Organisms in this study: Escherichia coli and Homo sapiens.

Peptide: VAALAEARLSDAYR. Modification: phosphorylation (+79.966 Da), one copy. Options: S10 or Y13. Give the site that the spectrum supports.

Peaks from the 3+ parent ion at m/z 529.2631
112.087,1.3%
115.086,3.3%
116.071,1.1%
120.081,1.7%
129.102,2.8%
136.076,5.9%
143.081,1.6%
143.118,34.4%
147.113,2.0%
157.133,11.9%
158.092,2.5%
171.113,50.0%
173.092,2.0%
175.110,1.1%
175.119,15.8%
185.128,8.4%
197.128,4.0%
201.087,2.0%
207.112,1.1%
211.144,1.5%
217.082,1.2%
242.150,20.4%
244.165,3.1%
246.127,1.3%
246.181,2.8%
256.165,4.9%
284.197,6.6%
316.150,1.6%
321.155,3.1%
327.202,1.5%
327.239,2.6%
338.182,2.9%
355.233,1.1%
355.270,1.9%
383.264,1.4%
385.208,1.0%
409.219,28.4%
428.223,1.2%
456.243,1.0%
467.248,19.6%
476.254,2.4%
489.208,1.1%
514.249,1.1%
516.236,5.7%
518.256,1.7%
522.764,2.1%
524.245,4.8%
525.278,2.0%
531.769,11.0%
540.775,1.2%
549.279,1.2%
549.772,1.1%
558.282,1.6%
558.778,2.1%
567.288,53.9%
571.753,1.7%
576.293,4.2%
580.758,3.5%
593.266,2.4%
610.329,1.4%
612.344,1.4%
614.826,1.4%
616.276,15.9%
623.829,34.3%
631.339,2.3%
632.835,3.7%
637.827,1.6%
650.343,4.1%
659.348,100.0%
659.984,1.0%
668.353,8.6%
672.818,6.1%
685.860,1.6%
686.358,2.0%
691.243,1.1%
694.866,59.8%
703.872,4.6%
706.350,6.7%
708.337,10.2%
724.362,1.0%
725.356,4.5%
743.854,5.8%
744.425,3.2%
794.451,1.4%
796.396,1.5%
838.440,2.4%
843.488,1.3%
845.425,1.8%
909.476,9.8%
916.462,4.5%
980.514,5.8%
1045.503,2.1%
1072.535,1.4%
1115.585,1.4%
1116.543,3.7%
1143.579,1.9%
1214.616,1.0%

The assignment to S10 agrees with y3 at 409.219, y4 at 524.245 and b10²⁺ at 531.769, while the assignment to Y13 does not. With the modification at S10, the peptide reads VAALAEARLS(ph)DAYR.

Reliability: secure, 99%
Identified fragments: imm R-NH3 = 112.087, int AA-CO = 115.086, imm Y = 136.076, int AA = 143.081, a2 = 143.118, int AL-CO = 157.133, y1-NH3 = 158.092, b2 = 171.113, int AE-CO = 173.092, y1 = 175.119, int AL = 185.128, int AE = 201.087, b3 = 242.150, int AAL = 256.165, y2-NH3 = 321.155, int AALA = 327.202, a4 = 327.239, y2 = 338.182, b4 = 355.233, int ALAE = 385.208, y3 = 409.219, int AEAR = 428.223, y8-H3PO4²⁺ = 467.248, y8²⁺ = 516.236, b10-H2O²⁺ = 522.764, y4 = 524.245, b10²⁺ = 531.769, y10-H3PO4²⁺ = 567.288, y9-H2O²⁺ = 571.753, y9²⁺ = 580.758, y5-H3PO4 = 593.266, y10²⁺ = 616.276, y11-H3PO4²⁺ = 623.829, y12-H3PO4²⁺ = 659.348, y11²⁺ = 672.818, y5 = 691.243, y13-H3PO4²⁺ = 694.866, y12²⁺ = 708.337, y13²⁺ = 743.854, b10-NH3 = 1045.503